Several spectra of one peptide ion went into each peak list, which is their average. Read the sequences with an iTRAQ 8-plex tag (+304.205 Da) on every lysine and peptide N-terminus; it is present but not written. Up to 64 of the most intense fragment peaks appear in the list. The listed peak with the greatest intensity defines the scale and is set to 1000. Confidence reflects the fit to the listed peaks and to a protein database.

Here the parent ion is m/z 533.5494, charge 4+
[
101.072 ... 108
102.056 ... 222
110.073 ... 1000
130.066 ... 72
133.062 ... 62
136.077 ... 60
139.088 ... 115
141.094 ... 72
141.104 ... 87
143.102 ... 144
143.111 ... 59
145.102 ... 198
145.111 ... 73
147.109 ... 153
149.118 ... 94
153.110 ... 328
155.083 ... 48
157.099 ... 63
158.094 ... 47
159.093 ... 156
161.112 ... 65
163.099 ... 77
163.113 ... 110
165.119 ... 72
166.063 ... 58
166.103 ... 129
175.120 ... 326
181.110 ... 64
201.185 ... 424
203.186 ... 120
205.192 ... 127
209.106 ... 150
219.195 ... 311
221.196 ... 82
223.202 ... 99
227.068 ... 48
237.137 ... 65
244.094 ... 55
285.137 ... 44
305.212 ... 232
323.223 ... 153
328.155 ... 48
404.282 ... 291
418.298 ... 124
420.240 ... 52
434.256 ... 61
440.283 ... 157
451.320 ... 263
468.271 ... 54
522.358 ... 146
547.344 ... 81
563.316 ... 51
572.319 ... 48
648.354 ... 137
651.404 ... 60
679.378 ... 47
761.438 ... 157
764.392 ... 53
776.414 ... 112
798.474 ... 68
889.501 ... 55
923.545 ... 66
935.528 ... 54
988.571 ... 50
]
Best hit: VEDQLVHAHFEAK [high, 99%]
Modified residues: only the fixed ones
Monoisotopic mass: 2130.1683 Da
Intensity explained: 36%
Cleavages seen: 11 of 12
Protein's organism: Escherichia coli
Fragment matches: 110.07 imm(H) | 404.28 b1 | 451.32 y1 | 305.21 cleaved tag | 102.06 imm(E) | 522.36 y2 | 648.35 b3 | 776.41 b4 | 101.07 imm(Q) | 798.47 y4 | 651.40 y3 | 889.50 b5 | 468.27 y5++ | 935.53 y5 | 563.32 b7++ | 988.57 b6 | 572.32 y7++

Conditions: The sample originates from Escherichia coli. Fragmented using HCD.